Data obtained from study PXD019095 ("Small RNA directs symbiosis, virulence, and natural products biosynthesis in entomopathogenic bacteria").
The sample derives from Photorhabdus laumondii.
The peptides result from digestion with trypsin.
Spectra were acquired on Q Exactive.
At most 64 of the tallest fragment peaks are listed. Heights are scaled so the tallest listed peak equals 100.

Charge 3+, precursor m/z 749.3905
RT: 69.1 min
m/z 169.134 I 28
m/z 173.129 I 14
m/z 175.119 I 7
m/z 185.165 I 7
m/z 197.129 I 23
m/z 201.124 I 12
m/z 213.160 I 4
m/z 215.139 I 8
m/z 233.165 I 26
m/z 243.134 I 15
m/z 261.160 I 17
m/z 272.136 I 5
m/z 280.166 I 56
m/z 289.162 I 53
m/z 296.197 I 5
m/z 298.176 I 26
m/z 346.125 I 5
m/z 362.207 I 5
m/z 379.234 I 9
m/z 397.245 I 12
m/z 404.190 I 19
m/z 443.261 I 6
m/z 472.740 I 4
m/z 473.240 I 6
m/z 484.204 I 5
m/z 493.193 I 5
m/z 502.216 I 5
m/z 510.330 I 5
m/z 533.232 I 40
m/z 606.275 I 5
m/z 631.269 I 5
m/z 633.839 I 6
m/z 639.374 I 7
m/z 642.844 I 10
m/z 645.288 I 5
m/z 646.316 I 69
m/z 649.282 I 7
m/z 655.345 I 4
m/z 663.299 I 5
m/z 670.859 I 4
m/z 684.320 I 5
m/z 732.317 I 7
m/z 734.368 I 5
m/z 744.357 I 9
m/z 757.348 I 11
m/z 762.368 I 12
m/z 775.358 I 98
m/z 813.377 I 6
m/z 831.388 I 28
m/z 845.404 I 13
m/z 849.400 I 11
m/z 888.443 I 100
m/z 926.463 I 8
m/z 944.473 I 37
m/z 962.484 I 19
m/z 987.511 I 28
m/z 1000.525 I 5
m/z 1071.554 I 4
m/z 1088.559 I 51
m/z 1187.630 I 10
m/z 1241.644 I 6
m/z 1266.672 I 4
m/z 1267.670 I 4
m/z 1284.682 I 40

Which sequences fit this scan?
IFTEDGVSIPVTVIEIEDNR
Confidence: secure

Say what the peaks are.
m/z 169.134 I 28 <PV-CO internal>
m/z 173.129 I 14 <SI-CO internal>
m/z 175.119 I 7 <y1>
m/z 185.165 I 7 <VI-CO internal>
m/z 197.129 I 23 <PV internal>
m/z 201.124 I 12 <SI internal>
m/z 213.160 I 4 <VI internal>
m/z 215.139 I 8 <IE-CO internal>
m/z 233.165 I 26 <a2>
m/z 243.134 I 15 <IE internal>
m/z 261.160 I 17 <b2>
m/z 272.136 I 5 <y2-NH3>
m/z 280.166 I 56 <SIP-H2O internal>
m/z 289.162 I 53 <y2>
m/z 296.197 I 5 <unknown>
m/z 298.176 I 26 <SIP internal>
m/z 346.125 I 5 <TED internal>
m/z 362.207 I 5 <b3>
m/z 379.234 I 9 <unknown>
m/z 397.245 I 12 <VSIP internal>
m/z 404.190 I 19 <y3>
m/z 443.261 I 6 <unknown>
m/z 472.740 I 4 <unknown>
m/z 473.240 I 6 <b4-H2O>
m/z 484.204 I 5 <unknown>
m/z 493.193 I 5 <FTED internal>
m/z 502.216 I 5 <unknown>
m/z 510.330 I 5 <PVTVI internal>
m/z 533.232 I 40 <y4>
m/z 606.275 I 5 <b5>
m/z 631.269 I 5 <unknown>
m/z 633.839 I 6 <y11-H2O^2+>
m/z 639.374 I 7 <PVTVIE internal>
m/z 642.844 I 10 <y11^2+>
m/z 645.288 I 5 <b6-H2O>
m/z 646.316 I 69 <y5>
m/z 649.282 I 7 <unknown>
m/z 655.345 I 4 <unknown>
m/z 663.299 I 5 <b6>
m/z 670.859 I 4 <unknown>
m/z 684.320 I 5 <unknown>
m/z 732.317 I 7 <unknown>
m/z 734.368 I 5 <a7>
m/z 744.357 I 9 <b7-H2O>
m/z 757.348 I 11 <y6-H2O>
m/z 762.368 I 12 <b7>
m/z 775.358 I 98 <y6>
m/z 813.377 I 6 <unknown>
m/z 831.388 I 28 <b8-H2O>
m/z 845.404 I 13 <unknown>
m/z 849.400 I 11 <b8>
m/z 888.443 I 100 <y7>
m/z 926.463 I 8 <unknown>
m/z 944.473 I 37 <b9-H2O>
m/z 962.484 I 19 <b9>
m/z 987.511 I 28 <y8>
m/z 1000.525 I 5 <unknown>
m/z 1071.554 I 4 <unknown>
m/z 1088.559 I 51 <y9>
m/z 1187.630 I 10 <y10>
m/z 1241.644 I 6 <b12-H2O>
m/z 1266.672 I 4 <y11-H2O>
m/z 1267.670 I 4 <y11-H2O isotope>
m/z 1284.682 I 40 <y11>

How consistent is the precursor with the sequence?
Calculated m/z 749.3899 implies an error of +0.8 ppm.

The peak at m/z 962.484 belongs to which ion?
m/z 962.484: b9, the first 9 residues (IFTEDGVSI), charge 1+.

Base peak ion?
m/z 888.443 represents y7, namely the last 7 residues (IEIEDNR), charge 1+.

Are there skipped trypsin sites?
Zero missed sites.